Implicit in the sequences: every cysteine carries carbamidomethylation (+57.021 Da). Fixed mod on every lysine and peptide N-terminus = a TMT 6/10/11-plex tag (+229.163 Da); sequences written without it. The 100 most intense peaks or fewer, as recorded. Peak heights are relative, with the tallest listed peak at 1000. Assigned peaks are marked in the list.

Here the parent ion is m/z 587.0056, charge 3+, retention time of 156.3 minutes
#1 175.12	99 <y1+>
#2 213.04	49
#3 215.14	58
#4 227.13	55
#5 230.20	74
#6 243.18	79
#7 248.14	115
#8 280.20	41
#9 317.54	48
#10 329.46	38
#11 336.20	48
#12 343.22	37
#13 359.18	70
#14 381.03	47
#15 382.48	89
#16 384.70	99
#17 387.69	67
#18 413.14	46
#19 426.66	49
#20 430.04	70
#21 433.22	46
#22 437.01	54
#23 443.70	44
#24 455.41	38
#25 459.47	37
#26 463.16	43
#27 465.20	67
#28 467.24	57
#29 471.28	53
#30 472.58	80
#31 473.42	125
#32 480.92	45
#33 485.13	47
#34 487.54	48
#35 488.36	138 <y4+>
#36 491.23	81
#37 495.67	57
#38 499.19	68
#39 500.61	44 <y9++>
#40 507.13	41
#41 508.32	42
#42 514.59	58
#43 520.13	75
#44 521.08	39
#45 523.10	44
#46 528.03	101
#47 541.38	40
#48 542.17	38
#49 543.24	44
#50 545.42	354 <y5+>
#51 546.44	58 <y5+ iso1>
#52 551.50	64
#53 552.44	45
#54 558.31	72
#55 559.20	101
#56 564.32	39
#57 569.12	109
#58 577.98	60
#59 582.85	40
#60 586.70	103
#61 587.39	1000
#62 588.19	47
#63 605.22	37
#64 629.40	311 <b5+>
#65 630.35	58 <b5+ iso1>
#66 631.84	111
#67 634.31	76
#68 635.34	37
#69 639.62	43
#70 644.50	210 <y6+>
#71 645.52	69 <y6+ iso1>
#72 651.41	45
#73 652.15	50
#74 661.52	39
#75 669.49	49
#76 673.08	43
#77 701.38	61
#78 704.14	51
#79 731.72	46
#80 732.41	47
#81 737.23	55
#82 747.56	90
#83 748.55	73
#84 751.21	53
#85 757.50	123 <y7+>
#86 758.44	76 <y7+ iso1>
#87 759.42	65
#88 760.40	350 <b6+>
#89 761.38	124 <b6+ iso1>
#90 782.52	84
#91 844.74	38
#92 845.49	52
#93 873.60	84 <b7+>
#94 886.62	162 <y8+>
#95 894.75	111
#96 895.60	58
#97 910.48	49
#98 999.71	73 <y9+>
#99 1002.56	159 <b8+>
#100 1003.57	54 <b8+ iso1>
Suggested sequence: AEGAAMLELVGSILR
Certainty: very high, 99%
Monoisotopic mass: 1757.9912 Da | Precursor mass error: +2.1 ppm | Cleavages seen: 8 of 14 | Protein: Speckle targeted PIP5K1A-regulated poly(A) polymerase (TUT1, Q9H6E5) | Residues the ladder does not order: A1-A5, S12-L14

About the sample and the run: Sample organism: Homo sapiens. The protease used was trypsin. Which instrument and fragmentation? Orbitrap Fusion and HCD. Fragment tolerance: 0.5 m/z.